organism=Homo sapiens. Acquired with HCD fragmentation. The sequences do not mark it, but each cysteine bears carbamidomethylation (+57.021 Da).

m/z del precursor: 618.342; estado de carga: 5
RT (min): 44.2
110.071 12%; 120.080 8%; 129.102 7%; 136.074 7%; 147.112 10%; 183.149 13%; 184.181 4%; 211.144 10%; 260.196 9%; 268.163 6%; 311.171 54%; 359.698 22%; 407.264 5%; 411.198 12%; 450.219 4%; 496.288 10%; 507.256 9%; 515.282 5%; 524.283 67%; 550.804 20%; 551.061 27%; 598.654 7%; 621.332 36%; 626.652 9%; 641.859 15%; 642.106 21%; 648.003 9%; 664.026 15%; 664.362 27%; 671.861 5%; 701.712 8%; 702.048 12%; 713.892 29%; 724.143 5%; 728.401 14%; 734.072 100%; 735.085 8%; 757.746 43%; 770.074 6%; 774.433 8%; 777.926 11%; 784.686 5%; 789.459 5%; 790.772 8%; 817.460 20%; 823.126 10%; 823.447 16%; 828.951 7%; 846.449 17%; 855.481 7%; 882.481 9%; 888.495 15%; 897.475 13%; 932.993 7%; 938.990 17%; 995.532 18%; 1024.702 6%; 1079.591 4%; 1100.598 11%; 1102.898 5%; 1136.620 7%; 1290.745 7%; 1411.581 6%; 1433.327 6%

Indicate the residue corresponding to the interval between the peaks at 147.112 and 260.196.
Gap of 113.084 observed, consistent with residue mass 113.084 for leucine or isoleucine (L/I).

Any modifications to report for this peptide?
None to report.

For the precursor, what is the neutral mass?
3086.674 Da. Working: subtract the proton mass 1.00728 from the m/z, then multiply by 5.

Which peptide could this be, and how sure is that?
APGQGLPPVAPILNAHQPSTQRAEIHFLK
Reliability: near certain

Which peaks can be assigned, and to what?
147.112 → y1 +K
260.196 → y2 +L
407.264 → y3 +F
713.892 → y12++
777.926 → y13++ +Q
846.449 → y14++ +H
938.990 → y16++ +NA
995.532 → y17++ +L
664.026 → y17+++
701.712 → y18+++ +I
1100.598 → y19++ +P
734.072 → y19+++
757.746 → y20+++ +A
790.772 → y21+++ +V
823.126 → y22+++ +P
855.481 → y23+++ +P
411.198 → b5
524.283 → b6 +L
621.332 → b7 +P
817.460 → b9 +PV
888.495 → b10 +A
129.102 → y1-H2O
507.256 → b6-NH3
496.288 → a6
789.459 → a9
183.149 → LP-CO internal
211.144 → LP internal
268.163 → GLP internal
110.071 → immonium H
120.080 → immonium F
664.362 → y17+++ iso1
702.048 → y18+++ iso1

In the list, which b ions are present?
b5, b6, b7, b9 and b10.

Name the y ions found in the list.
y1, y2, y3, y12, y13, y14, y16, y17, y18, y19, y20, y21, y22 and y23.

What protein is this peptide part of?
Integrin alpha-7 (ITGA7, Q13683), residues 650 to 678.

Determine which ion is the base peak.
m/z 734.072 is due to y19+++, that is, the last 19 residues (PILNAHQPSTQRAEIHFLK), charge 3+.